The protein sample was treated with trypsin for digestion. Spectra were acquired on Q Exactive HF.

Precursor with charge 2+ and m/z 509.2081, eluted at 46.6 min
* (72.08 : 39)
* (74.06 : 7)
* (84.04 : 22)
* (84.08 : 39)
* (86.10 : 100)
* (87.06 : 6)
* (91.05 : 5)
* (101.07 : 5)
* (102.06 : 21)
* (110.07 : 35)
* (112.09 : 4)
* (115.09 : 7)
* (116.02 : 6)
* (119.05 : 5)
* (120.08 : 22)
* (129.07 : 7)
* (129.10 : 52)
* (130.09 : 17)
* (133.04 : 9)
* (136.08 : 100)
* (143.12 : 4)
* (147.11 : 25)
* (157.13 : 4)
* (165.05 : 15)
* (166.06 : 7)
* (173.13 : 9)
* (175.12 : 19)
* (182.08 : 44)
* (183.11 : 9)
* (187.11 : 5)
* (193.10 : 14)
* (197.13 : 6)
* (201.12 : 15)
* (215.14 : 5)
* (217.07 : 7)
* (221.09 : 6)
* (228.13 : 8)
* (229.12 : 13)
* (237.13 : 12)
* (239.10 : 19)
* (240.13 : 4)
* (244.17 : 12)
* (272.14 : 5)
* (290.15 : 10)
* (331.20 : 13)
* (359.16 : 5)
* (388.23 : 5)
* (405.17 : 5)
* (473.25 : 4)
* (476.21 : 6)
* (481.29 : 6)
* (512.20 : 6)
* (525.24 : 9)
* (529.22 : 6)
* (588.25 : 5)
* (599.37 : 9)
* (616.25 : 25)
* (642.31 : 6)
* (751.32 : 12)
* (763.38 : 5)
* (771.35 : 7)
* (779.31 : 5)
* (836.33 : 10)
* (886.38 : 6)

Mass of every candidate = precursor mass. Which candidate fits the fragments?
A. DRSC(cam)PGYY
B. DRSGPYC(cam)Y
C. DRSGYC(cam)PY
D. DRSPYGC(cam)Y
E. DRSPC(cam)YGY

(E)

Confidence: near certain
Assigned peaks: {"y1": 182.08, "y2": 239.10, "b2": 272.14, "b3": 359.16, "b5": 616.25, "b6": 779.31, "b7": 836.33, "y2-H2O": 221.09, "a5": 588.25, "a6": 751.32, "imm(R-NH3)": 112.09, "imm(C(cam))": 133.04, "imm(Y)": 136.08}